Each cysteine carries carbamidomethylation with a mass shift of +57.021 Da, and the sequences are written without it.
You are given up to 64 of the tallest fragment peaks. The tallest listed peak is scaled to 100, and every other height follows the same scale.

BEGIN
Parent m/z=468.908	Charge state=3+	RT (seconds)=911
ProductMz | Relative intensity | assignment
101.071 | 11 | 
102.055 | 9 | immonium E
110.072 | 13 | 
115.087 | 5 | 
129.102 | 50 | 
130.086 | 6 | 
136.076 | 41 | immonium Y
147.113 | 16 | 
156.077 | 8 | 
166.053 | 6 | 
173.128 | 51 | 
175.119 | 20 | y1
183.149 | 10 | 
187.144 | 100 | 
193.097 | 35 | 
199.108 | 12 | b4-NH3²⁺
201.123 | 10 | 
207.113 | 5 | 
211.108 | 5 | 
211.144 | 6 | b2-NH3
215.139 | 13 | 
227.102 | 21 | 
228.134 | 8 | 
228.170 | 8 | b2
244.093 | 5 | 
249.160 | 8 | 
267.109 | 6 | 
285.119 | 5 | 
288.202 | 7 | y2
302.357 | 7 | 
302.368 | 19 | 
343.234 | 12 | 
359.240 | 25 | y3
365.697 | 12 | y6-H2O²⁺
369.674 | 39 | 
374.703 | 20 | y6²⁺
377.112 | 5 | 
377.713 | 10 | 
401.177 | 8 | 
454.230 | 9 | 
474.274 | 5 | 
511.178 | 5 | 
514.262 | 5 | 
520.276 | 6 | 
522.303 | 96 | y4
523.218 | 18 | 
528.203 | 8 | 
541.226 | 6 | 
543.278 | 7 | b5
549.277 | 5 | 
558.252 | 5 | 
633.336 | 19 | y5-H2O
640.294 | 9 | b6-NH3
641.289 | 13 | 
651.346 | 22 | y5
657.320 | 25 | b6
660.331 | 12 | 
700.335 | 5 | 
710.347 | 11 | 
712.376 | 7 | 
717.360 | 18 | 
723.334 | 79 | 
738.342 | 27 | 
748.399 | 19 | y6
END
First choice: VKEGENPEYALR (high, 99%)
Mods: none
Elemental formula: C61H97N17O21
Theoretical neutral mass: 1403.7045 Da
Share of listed intensity explained: 33%
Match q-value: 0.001
Source protein: Small ribosomal subunit protein bS21 (rpsU, Q5ZT07)
Protein's organism: Legionella pneumophila
Residues whose order the peaks leave open: V1-K2, E3-E5

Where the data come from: Taxonomy: Legionella pneumophila. Digestion was done with trypsin. Instrument = Q Exactive; fragmentation = HCD.